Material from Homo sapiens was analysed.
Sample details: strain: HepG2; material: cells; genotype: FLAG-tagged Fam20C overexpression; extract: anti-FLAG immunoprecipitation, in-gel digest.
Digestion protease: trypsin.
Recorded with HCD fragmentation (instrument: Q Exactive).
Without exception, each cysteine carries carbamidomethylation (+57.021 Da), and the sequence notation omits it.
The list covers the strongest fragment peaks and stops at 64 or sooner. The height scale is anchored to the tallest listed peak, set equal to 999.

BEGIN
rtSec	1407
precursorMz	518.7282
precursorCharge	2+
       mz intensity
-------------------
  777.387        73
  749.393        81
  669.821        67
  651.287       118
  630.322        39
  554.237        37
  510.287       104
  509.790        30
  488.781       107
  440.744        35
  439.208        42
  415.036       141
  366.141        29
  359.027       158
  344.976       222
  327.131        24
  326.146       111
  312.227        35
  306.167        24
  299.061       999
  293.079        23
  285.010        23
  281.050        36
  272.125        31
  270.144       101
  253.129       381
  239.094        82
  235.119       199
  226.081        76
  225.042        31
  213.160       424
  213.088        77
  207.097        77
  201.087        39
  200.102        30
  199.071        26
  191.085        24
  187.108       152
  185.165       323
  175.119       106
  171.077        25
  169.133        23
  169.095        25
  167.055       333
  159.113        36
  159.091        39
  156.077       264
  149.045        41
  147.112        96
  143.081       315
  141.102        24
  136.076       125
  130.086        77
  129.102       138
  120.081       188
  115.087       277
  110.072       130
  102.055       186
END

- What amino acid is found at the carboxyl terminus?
  Histidine, symbol H.

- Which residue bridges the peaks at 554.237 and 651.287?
  With a residue mass of 97.053, proline (P) matches the gap of 97.050.

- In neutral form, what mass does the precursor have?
  1035.442 Da [(m/z − 1.00728) × 2].

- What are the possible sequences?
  {"AAENPDWPH": 0.99}

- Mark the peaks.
  y1 = 156.077; y2 = 253.129; y3 = 439.208; y4 = 554.237; y5 = 651.287; y5^2 = 326.146; b2 = 143.081; b3 = 272.125; y2-H2O = 235.119; a2 = 115.087; int NPD = 327.131; imm(E) = 102.055; imm(H) = 110.072; imm(W) = 159.091

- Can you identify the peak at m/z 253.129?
  What appears at m/z 253.129 is y2, namely the last 2 residues (PH), charge 1+.

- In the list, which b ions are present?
  b2 and b3.